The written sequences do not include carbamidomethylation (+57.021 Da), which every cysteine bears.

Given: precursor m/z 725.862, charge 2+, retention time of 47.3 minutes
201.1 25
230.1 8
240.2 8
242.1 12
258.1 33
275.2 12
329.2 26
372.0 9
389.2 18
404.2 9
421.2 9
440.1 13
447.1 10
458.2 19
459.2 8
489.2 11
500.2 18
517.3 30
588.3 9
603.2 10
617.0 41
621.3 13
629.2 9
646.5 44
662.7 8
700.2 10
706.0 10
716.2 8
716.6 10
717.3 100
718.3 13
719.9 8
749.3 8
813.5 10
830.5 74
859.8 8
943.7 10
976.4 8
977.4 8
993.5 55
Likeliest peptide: SLQEYLAEQNQK
Chance of being right: 0.99
Competing matches: none in contention
PTMs: none
Molecular formula: C62H99N17O23
Monoisotopic mass: 1449.7100 Da
Explained intensity: 58%
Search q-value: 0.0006
Organism: Mus musculus
Observed mass: 1449.709 Da
Stretches of unproven order: S1-L2, L6-A7, Q11-K12
Fragment annotation: 201.1 b2, 258.1 y2-NH3, 275.2 y2, 329.2 b3, 389.2 y3, 440.1 b4-H2O, 458.2 b4, 500.2 y4-NH3, 517.3 y4, 603.2 b5-H2O, 617.0 y10-H2O++, 621.3 b5, 629.2 y5-NH3, 646.5 y5, 830.5 y7, 993.5 y8

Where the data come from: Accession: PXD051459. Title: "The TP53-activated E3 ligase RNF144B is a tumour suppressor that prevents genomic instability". The material is from Mus musculus. Conditions of this sample: material: oncogene-expressing (E1A, HRas G12V) mouse embryonic fibroblasts; genotype: control shRNA (Renilla); medium: DMEM with 10% FBS. Protein cleavage by trypsin. The fragmentation method was HCD, and the measurements were made on Orbitrap Eclipse. Fragment tolerance: 0.5 m/z.